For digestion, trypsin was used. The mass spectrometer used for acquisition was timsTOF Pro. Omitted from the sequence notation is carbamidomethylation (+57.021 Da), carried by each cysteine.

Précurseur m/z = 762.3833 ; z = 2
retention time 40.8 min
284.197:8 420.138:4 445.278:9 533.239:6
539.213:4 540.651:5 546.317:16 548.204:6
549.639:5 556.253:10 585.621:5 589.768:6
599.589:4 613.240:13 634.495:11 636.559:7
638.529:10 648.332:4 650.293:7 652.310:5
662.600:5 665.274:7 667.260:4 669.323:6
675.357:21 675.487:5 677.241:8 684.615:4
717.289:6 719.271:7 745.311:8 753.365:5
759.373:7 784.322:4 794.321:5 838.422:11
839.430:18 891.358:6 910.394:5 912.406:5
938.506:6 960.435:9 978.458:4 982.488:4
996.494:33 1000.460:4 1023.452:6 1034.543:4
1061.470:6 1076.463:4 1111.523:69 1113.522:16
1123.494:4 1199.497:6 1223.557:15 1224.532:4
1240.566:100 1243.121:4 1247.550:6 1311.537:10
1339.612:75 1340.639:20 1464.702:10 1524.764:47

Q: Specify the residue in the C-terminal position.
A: The residue is lysine (K).

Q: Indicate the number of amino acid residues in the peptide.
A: Residues: 14.

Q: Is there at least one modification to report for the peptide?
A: No, none to report.

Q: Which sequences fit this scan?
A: AIVEDGTYETINAK
Estimated confidence: 0.99
Not ruled out: none in contention

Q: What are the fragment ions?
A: y4 (445.278), y5 (546.317), y6 (675.357), y7 (838.422), y9 (996.494), y10 (1111.523), y11 (1240.566), y12 (1339.612), b3 (284.197), b9 (978.458), y11-17 (1223.557), b9-18 (960.435), b10-18 (1061.470), parent-18^2+ (753.365)

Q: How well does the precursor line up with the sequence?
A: Against the calculated m/z of 762.3830, the error is +0.4 ppm.

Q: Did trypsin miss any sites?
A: Zero.